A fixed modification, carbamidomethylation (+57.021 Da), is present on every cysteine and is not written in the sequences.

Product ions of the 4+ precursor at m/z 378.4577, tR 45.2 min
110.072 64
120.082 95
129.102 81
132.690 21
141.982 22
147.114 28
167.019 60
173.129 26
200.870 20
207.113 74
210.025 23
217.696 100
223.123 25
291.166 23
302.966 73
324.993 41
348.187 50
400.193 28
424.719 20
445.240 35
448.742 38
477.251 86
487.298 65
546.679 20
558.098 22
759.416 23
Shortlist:
1. NRELFVHGLPGSGK (confidence 0.99)
Neutral mass: 1509.802 Da
Labelled peaks:
110.072 64 immonium H
120.082 95 immonium F
129.102 81 y1-H2O+
132.690 21 unassigned
141.982 22 unassigned
147.114 28 y1+
167.019 60 unassigned
173.129 26 unassigned
200.870 20 unassigned
207.113 74 unassigned
210.025 23 unassigned
217.696 100 unassigned
223.123 25 y5++
291.166 23 y3+
302.966 73 unassigned
324.993 41 unassigned
348.187 50 y4+
400.193 28 b3+
424.719 20 unassigned
445.240 35 y5+
448.742 38 b7++
477.251 86 b8++
487.298 65 unassigned
546.679 20 unassigned
558.098 22 unassigned
759.416 23 b6+

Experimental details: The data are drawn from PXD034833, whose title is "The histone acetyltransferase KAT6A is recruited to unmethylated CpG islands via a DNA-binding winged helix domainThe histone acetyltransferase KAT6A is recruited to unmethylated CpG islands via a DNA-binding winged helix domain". The sample originates from Homo sapiens. Sample conditions: strain: HEK293; material: cells; extract: FLAG immunoprecipitation. The enzyme used for digestion was trypsin. Spectra were recorded on Q Exactive HF using HCD fragmentation.